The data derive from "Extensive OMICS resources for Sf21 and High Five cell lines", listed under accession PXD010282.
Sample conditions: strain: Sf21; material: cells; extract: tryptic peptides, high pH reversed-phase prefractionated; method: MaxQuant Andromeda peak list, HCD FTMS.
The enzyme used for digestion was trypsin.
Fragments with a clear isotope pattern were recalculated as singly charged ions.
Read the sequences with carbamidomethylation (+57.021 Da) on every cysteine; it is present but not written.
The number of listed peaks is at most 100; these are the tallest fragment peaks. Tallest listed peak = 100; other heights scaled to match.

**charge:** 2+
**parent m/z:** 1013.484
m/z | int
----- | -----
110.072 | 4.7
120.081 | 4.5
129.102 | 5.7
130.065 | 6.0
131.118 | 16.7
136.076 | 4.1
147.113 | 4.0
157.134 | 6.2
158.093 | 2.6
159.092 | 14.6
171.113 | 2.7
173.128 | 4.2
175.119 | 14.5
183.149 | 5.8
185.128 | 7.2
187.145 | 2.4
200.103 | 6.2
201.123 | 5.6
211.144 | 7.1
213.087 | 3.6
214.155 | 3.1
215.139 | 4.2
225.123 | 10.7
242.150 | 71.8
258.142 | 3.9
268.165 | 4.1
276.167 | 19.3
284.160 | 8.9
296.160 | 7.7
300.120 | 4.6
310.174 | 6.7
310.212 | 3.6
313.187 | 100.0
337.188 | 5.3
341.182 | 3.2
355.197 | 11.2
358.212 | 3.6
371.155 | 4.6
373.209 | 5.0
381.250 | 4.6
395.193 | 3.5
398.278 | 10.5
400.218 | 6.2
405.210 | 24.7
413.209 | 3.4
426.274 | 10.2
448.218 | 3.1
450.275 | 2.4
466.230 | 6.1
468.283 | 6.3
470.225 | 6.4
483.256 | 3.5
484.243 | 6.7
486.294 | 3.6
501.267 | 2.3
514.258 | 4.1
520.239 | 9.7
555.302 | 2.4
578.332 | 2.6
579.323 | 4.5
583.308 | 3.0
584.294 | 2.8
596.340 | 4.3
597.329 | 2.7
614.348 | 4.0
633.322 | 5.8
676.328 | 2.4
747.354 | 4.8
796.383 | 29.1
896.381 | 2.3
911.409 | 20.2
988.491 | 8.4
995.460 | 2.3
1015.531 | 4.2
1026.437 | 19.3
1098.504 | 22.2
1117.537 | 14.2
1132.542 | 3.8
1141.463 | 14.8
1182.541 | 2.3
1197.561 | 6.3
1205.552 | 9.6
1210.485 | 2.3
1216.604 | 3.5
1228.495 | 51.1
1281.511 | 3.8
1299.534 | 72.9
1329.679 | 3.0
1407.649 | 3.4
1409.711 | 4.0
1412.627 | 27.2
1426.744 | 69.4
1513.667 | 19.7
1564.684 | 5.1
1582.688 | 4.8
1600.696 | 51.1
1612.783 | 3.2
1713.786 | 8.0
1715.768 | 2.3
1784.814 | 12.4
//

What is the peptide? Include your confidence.
#1 LQAISTLASDDDYLDETR (0.99)

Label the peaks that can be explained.
  136.076 Y immonium
  157.134 int(AI-28)
  158.093 y_1-17
  173.128 int(IS-28)
  175.119 y_1
  185.128 int(AI)
  187.145 int(TL-28)
  200.103 int(QA)
  201.123 int(IS)
  214.155 a_2
  215.139 int(TL)
  225.123 b_2-17
  242.150 b_2
  276.167 y_2
  296.160 b_3-17
  313.187 b_3
  373.209 int(AIST)
  398.278 a_4
  400.218 int(QAIS)
  405.210 y_3
  426.274 b_4
  520.239 y_4
  596.340 b_6-18
  597.329 b_6-17
  614.348 b_6
  633.322 y_5
  796.383 y_6
  911.409 y_7
  1026.437 y_8
  1141.463 y_9
  1210.485 y_10-18
  1228.495 y_10
  1281.511 y_11-18
  1299.534 y_11
  1412.627 y_12
  1513.667 y_13
  1582.688 y_14-18
  1600.696 y_14
  1713.786 y_15
  1784.814 y_16

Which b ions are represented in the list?
b2, b3, b4 and b6.

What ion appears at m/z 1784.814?
The ion y_16 accounts for m/z 1784.814: the last 16 residues (AISTLASDDDYLDETR), charge 1+.

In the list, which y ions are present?
y1, y2, y3, y4, y5, y6, y7, y8, y9, y10, y11, y12, y13, y14, y15 and y16.

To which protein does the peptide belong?
Serine/threonine-protein kinase TOR (LOC118271657, A0A2H1WT43, Spodoptera frugiperda), residues 1164 to 1181.